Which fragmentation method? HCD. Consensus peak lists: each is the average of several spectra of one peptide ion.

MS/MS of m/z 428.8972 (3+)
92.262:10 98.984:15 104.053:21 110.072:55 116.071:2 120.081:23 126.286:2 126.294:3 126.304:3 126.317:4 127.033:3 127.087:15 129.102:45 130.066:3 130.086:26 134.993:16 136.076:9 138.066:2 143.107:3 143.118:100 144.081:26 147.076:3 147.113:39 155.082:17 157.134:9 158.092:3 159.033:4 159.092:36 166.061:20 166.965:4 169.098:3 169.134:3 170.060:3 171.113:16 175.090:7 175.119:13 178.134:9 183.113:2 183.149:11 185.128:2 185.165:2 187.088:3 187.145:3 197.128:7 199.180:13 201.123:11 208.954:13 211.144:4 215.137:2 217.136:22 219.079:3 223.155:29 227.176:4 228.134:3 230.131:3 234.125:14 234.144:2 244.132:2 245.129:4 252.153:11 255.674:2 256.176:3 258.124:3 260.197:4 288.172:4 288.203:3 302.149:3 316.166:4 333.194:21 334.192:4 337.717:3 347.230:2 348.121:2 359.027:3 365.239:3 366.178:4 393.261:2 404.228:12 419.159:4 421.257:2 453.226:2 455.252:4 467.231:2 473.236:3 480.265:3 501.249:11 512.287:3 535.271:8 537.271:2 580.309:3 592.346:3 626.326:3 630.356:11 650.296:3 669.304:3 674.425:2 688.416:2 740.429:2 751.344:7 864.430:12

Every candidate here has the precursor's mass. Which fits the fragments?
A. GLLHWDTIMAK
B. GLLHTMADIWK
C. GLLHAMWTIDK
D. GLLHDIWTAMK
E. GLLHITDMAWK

Best fit: E
Compare the matched b and y ions: 5 for A, 6 for B, 6 for C, 5 for D and 10 for E.

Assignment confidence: 0.99
Peak identities: 104.053 [Imm-M], 110.072 [Imm-H], 129.102 [y1-H2O], 130.086 [y1-NH3], 143.118 [a2], 147.113 [y1], 159.092 [Imm-W], 171.113 [b2], 187.145 [int IT-CO], 197.128 [int IT-H2O], 199.180 [int LL-CO], 215.137 [int IT], 227.176 [int LL], 230.131 [int AW-CO], 258.124 [int AW], 316.166 [y2-NH3], 333.194 [y2], 334.192 [y2 isotope], 348.121 [int TDM], 393.261 [a4], 404.228 [y3], 419.159 [int TDMA], 421.257 [b4], 467.231 [int HITD], 501.249 [y8^2+], 535.271 [y4], 650.296 [y5], 751.344 [y6], 864.430 [y7]